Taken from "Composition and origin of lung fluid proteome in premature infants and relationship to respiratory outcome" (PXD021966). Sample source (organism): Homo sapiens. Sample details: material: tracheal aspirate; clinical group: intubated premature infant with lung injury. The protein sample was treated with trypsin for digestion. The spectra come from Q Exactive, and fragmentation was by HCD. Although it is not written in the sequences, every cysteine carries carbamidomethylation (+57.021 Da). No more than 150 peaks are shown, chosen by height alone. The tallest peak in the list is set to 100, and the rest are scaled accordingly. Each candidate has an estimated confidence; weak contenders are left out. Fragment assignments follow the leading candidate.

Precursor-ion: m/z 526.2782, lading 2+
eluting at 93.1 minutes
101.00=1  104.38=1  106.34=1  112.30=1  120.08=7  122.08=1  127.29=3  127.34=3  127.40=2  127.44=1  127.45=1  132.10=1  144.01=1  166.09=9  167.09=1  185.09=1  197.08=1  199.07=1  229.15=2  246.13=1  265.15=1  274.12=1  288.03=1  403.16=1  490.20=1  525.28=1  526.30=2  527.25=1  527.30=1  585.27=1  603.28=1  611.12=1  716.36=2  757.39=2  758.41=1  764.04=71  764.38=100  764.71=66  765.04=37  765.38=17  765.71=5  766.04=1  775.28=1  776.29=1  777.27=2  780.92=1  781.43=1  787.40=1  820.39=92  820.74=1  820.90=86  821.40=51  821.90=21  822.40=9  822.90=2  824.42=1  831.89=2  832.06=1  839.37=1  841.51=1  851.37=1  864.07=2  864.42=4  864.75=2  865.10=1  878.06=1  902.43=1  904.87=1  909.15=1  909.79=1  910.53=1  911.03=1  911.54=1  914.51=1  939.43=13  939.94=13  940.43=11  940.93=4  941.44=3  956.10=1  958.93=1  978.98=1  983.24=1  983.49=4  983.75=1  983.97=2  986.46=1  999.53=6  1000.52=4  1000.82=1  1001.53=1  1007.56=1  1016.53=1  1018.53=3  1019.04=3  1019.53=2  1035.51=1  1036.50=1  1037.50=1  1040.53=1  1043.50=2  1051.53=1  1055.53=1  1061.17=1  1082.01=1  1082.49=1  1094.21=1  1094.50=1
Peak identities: 120.08 -> imm. F, 166.09 -> y1+, 167.09 -> y1+ M+1, 246.13 -> a2+, 265.15 -> y2+, 274.12 -> b2+, 403.16 -> b3+, 490.20 -> b4+, 585.27 -> b5-H2O+, 603.28 -> b5+, 716.36 -> b6+, 787.40 -> b7+
Putative peptide: CIESLIAVF (leaning, 80%); or something else (doubtful, 20%)
Precursor neutral mass: 1050.542 Da